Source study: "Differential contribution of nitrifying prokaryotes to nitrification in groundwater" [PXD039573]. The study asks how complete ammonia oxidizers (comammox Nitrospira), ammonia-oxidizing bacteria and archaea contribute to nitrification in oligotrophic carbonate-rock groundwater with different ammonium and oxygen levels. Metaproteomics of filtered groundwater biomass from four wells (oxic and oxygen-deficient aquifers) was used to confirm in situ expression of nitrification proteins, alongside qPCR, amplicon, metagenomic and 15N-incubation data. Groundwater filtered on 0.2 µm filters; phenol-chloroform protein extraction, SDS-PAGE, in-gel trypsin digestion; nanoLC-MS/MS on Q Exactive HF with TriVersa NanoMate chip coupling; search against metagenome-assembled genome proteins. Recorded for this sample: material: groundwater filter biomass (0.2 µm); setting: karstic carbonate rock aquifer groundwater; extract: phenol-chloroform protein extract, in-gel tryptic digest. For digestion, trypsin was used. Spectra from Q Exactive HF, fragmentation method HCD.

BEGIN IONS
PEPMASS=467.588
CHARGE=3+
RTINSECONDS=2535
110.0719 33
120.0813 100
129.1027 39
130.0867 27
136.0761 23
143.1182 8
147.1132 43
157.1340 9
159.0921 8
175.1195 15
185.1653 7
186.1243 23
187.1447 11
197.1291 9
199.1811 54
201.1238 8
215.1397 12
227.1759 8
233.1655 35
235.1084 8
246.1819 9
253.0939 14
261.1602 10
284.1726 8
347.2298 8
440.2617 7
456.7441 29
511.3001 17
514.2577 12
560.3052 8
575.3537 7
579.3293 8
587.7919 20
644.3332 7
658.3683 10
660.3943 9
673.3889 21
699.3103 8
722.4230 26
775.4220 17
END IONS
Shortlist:
1) IIFDHDALETVK (0.99)
PTMs: none
Calculated mass: 1399.7347 Da
Bonds covered: 9 of 11
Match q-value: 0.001
Order taken from the database: A7-E9
Annotation:
| m/z | ion |
|---|---|
| 147.1132 | y1 |
| 246.1819 | y2 |
| 347.2298 | y3 |
| 660.3943 | y6 |
| 775.4220 | y7 |
| 456.7441 | y8^2+ |
| 514.2577 | y9^2+ |
| 587.7919 | y10^2+ |
| 644.3332 | y11^2+ |
| 227.1759 | b2 |
| 129.1027 | y1-H2O |
| 130.0867 | y1-NH3 |
| 199.1811 | a2 |
| 201.1238 | int. TV |
| 233.1655 | int. IF-CO |
| 253.0939 | int. DH |
| 261.1602 | int. IF |
| 110.0719 | imm(H) |
| 120.0813 | imm(F) |